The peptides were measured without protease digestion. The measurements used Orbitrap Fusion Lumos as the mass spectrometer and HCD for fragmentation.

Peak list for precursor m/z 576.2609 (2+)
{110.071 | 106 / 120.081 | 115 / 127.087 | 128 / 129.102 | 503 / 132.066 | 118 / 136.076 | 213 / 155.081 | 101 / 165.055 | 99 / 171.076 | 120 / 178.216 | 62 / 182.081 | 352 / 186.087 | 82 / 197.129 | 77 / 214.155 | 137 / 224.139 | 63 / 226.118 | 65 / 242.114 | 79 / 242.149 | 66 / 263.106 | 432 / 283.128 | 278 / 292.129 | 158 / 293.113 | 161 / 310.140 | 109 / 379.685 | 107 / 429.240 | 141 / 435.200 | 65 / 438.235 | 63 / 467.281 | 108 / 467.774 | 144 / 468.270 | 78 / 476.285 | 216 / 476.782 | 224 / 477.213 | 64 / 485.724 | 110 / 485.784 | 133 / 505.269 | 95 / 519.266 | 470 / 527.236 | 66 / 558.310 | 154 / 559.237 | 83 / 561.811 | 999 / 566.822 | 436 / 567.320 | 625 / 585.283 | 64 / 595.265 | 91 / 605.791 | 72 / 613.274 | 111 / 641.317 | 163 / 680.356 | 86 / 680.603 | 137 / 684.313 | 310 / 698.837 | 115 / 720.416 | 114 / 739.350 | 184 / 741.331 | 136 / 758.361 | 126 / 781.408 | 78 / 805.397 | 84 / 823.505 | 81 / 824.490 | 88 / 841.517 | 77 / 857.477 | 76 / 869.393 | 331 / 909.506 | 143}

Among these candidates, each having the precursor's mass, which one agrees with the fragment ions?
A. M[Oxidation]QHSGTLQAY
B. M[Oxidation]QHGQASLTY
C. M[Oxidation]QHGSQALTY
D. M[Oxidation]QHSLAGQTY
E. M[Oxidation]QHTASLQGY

D. How many b and y ions match? 3 for A, 6 for B, 6 for C, 8 for D and 3 for E.

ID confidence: firm, 99%
Fragment annotation: 110.071 [Imm-H] | 136.076 [Imm-Y] | 182.081 [y1] | 283.128 [y2] | 435.200 [b8++] | 477.213 [b9-NH3++] | 485.724 [b9++] | 585.283 [a5] | 595.265 [b5-H2O] | 613.274 [b5] | 684.313 [b6] | 741.331 [b7] | 805.397 [b8-CH4SO] | 869.393 [b8]
Probable co-eluting peptide: QLKELTKQY [z=2] - 242.149 [b2] | 310.140 [y2] | 438.235 [y3] | 781.408 [y6] | 841.517 [b7] | 909.506 [y7]